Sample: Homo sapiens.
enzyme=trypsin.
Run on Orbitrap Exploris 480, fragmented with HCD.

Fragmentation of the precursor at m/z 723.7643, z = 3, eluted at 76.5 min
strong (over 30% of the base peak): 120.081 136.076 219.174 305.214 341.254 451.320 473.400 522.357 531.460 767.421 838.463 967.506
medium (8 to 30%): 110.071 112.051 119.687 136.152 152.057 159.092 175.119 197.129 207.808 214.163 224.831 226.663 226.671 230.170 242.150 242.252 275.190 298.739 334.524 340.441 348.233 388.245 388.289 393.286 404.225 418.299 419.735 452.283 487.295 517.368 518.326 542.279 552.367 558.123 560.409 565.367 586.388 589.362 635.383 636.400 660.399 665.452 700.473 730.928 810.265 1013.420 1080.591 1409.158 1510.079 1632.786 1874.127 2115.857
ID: [+304.2071]-FLSDAEIIQLVNAK[+304.2071] (prob. 0.99)
Monoisotopic mass: 2168.2702 Da | Precursor error: +0.4 ppm | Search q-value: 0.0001 | Source protein: 3-hydroxy-3-methylglutaryl-coenzyme A reductase (HMGCR, P04035) | Position in protein: 461-474 | Species: Homo sapiens | Precursor neutral mass: 2168.271 Da | Order not fixed by the main ion series: S3-D4, I8-V11
Peaks accounted for: 451.32 [y1 +K[+304.2071]], 522.36 [y2 +A], 636.40 [y3 +N], 452.28 [b1 +[+304.2071]-F], 565.37 [b2 +L], 767.42 [b4 +SD], 838.46 [b5 +A], 967.51 [b6 +E], 1080.59 [b7 +I], 120.08 [imm(F)], 305.21 [whole tag]